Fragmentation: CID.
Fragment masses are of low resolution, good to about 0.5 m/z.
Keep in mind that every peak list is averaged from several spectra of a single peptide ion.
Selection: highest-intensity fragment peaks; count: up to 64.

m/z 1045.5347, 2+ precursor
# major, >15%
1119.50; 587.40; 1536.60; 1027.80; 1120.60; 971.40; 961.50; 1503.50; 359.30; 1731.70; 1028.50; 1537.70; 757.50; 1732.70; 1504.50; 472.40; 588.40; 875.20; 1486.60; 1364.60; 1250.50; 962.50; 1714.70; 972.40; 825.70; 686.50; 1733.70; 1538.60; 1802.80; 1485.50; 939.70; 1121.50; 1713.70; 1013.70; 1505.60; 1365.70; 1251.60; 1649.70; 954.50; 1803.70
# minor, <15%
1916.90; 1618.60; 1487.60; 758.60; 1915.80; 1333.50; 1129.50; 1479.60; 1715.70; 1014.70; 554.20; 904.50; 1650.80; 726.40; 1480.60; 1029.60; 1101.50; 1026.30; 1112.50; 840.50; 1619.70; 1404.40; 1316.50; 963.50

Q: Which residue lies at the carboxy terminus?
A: Arginine, R.

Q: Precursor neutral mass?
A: Evaluating 2 × (m/z − 1.00728) gives 2089.055 Da.

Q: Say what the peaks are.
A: 1119.50 y11 | 587.40 y5 | 1536.60 y15 | 1120.60 y11 iso1 | 971.40 b9 | 961.50 y9 | 1503.50 b15 | 359.30 y3 | 1731.70 b17 | 1028.50 b10 | 1537.70 y15 iso1 | 757.50 y7 | 1732.70 b17 iso1 | 1504.50 b15 iso1 | 472.40 y4 | 588.40 y5 iso1 | 875.20 y17²⁺ | 1486.60 b15-NH3 | 1364.60 y13 | 1250.50 y12 | 962.50 y9 iso1 | 1714.70 b17-NH3 | 972.40 b9 iso1 | 825.70 y16²⁺ | 686.50 y6 | 1802.80 b18 | 1485.50 b15-H2O | 939.70 y18²⁺ | 1713.70 b17-H2O | 1365.70 y13 iso1 | 1251.60 y12 iso1 | 1649.70 y16 | 954.50 b9-NH3 | 1803.70 b18 iso1 | 1916.90 b19 iso1 | 1618.60 b16 | 1487.60 b15-NH3 iso1 | 758.60 y7 iso1 | 1915.80 b19 | 1333.50 b13 | 1129.50 b11 | 1479.60 y14 | 1715.70 b17-NH3 iso1 | 554.20 b5 | 904.50 y8 | 1650.80 y16 iso1 | 726.40 b7 | 1480.60 y14 iso1 | 1029.60 b10 iso1 | 1101.50 y11-H2O or a11 | 1112.50 b11-NH3 | 840.50 b8 | 1619.70 b16 iso1 | 1404.40 b14 | 1316.50 b13-NH3

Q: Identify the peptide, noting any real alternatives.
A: {"IVEVLGDNMGTGM[+15.9949]AVDIALR": "99%"}